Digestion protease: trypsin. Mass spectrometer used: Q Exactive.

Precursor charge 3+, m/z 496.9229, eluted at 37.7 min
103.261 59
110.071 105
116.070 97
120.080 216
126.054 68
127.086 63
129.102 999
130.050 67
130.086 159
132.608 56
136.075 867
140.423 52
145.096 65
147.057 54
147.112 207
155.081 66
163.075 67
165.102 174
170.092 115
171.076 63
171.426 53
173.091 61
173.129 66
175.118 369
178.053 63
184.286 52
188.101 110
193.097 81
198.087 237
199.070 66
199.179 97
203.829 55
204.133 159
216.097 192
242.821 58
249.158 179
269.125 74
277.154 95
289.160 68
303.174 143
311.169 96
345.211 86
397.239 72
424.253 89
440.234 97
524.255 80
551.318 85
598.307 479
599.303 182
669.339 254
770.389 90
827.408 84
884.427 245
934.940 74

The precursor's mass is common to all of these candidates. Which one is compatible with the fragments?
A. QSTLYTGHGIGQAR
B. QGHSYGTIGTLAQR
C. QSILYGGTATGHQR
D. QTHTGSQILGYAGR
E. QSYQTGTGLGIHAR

C, which is QSILYGGTATGHQR. Tally of matched b and y ions: 2 for A, 2 for B, 10 for C, 2 for D and 2 for E.

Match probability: 99%
Peak labels: 110.071: Imm-H, 136.075: Imm-Y, 145.096: int TA-28, 155.081: int TA-18, 173.091: int TA, 175.118: y1, 188.101: a2, 198.087: b2-18, 199.070: b2-17, 216.097: b2, 249.158: int LY-28, 277.154: int LY, 303.174: y2, 311.169: b3-18, 424.253: b4-18, 440.234: y3, 524.255: y10^2+, 598.307: y5, 669.339: y6, 770.389: y7, 827.408: y8, 884.427: y9